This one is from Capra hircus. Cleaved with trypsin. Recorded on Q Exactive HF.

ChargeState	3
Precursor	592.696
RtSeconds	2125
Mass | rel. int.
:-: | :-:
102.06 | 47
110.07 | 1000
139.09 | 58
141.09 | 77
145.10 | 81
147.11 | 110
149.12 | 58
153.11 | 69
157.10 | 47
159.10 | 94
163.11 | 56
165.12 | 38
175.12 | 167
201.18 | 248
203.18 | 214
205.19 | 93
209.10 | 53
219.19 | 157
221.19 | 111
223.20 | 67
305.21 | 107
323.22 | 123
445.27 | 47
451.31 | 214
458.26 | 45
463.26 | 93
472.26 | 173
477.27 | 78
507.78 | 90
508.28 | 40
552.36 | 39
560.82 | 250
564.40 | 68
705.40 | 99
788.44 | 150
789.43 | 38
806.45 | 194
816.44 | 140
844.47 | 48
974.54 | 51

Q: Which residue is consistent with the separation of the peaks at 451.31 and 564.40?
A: The residue mass of leucine or isoleucine (L/I) is 113.08, which matches the gap of 113.09.

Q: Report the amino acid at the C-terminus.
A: K (lysine).

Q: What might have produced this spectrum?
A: [iTRAQ8plex]-GTEITHAVVIK[iTRAQ8plex]
Conf.: 99%

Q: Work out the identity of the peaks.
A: 102.06 imm E; 110.07 imm H; 209.10 internal HA; 305.21 tag ion; 445.27 b2-18; 451.31 y1; 463.26 b6-18(2+); 472.26 b6(2+); 507.78 b7(2+); 564.40 y2; 705.40 b4; 788.44 b5-18; 806.45 b5